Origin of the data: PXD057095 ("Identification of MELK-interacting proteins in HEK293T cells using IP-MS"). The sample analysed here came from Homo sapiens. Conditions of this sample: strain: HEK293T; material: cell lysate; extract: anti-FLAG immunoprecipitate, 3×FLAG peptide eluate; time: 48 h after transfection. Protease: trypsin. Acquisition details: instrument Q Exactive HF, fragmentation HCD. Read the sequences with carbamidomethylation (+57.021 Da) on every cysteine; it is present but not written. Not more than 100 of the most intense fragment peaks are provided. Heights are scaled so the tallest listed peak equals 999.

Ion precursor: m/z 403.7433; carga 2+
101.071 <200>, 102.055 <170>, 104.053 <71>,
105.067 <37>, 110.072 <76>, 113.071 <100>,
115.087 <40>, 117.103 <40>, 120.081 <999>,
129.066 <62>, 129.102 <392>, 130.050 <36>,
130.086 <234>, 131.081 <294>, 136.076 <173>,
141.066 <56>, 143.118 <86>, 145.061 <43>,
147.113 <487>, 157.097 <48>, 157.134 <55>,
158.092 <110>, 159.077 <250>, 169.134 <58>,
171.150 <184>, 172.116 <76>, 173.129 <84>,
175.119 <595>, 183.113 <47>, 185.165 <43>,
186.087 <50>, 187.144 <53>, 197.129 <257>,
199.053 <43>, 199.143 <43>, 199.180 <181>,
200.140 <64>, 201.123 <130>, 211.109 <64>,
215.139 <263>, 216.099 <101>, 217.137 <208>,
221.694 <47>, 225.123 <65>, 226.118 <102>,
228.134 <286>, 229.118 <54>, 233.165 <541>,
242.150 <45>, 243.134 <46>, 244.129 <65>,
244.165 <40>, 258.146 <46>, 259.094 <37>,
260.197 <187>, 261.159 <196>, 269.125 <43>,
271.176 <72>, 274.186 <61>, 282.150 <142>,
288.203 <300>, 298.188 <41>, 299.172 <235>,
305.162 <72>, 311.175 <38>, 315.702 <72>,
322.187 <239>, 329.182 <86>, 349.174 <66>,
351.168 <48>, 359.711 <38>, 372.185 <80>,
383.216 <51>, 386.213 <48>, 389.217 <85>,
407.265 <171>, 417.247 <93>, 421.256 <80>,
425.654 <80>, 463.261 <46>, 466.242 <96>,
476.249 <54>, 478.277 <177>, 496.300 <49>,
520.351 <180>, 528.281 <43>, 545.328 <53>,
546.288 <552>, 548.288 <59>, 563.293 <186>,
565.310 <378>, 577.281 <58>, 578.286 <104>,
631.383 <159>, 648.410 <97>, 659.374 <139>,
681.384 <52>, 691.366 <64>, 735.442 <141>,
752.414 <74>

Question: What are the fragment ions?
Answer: 147.11 [y1 +K] | 260.20 [y2 +L] | 407.27 [y3 +F] | 520.35 [y4 +L] | 648.41 [y5 +Q] | 159.08 [b2 +TG] | 129.10 [y1-H2O] | 130.09 [y1-NH3] | 631.38 [y5-NH3] | 141.07 [b2-H2O] | 269.13 [b3-H2O] | 131.08 [a2] | 299.17 [int(GQL)] | 389.22 [int(QLF)] | 101.07 [imm Q] | 120.08 [imm F]

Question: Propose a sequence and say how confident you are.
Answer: TGQLFLK
ID confidence: 99%

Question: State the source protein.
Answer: Pre-mRNA-processing-splicing factor 8 (PRPF8, Q6P2Q9), residues 1814 to 1820.

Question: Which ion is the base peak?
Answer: The peak at m/z 120.081 is imm F: the immonium ion of phenylalanine.

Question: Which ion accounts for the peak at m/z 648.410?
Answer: The annotation at m/z 648.410 is y5, which stands for the last 5 residues (QLFLK), charge 1+.

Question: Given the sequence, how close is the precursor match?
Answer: Taking 403.7422 as the calculated m/z, the error equals +2.8 ppm.